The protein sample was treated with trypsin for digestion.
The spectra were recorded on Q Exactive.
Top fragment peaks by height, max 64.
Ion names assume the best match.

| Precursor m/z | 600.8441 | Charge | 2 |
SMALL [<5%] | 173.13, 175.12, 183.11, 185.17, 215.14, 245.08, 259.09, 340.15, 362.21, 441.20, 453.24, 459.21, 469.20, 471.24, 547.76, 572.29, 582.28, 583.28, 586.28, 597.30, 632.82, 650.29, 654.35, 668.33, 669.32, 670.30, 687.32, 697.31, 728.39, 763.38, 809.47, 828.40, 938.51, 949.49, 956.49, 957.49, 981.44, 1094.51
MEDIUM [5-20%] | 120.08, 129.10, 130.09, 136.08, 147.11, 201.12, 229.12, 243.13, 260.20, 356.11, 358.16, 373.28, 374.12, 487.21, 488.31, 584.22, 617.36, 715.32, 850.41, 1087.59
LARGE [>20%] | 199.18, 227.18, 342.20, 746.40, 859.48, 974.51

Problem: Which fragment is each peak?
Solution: a2 199.18, y8 974.51, b2 227.18, y7 859.48, b3 342.20, y6 746.40, y9 1087.59, y5 617.36, DLE internal 358.16, LD internal 229.12, DLEE internal 487.21, LD-CO internal 201.12, y2 260.20, EED internal 374.12, y1 147.11, y3 373.28, y4 488.31, y1-H2O 129.10, EED-H2O internal 356.11, y1-NH3 130.09, LE internal 243.13, b7 828.40, y6-H2O 728.39, LDLE internal 471.24, y8-NH3 957.49, y8-H2O 956.49, EE internal 259.09, LE-CO internal 215.14, ED internal 245.08, DLE-H2O internal 340.15

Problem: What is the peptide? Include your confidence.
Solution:
1. LLDLEEDILK, secure

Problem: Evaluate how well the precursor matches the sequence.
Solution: Calculated m/z 600.8397 implies an error of +7.3 ppm.